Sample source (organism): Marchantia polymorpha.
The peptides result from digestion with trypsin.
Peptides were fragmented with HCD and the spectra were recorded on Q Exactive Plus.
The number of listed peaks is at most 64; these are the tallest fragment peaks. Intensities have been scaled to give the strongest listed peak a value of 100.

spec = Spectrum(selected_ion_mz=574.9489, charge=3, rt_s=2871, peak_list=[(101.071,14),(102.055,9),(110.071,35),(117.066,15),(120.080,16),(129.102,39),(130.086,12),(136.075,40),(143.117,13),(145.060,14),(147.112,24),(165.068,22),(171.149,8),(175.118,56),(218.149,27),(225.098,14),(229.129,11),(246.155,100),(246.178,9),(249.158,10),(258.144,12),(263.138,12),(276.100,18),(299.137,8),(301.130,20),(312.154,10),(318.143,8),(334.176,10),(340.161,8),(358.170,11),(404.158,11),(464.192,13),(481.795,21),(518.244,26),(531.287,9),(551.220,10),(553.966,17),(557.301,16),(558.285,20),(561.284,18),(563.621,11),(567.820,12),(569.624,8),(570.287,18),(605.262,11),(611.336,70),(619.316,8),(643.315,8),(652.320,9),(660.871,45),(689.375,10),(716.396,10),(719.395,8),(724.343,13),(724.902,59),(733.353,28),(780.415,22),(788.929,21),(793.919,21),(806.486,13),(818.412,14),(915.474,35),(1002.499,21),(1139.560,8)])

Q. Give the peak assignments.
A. {"147.112": "y1", "218.149": "y2", "689.375": "y6", "915.474": "y8", "1002.499": "y9", "1139.560": "y10", "570.287": "y10++", "733.353": "y12++", "145.060": "b2", "258.144": "b3", "129.102": "y1-H2O", "130.086": "y1-NH3", "561.284": "y10-H2O++", "724.343": "y12-H2O++", "117.066": "a2", "334.176": "int(GIY)", "464.192": "int(YYH)", "551.220": "int(YYHS)", "101.071": "imm Q", "102.055": "imm E", "110.071": "imm H", "136.075": "imm Y"}

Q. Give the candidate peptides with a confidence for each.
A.
- SGIYYHSPEQETIAK (99%)

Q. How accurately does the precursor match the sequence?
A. The theoretical m/z is 574.9493, which gives an error of -0.7 ppm.

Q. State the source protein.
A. peptide-methionine (S)-S-oxide reductase (AXG93_942s1210, A0A176WBA3), residues 101 to 115.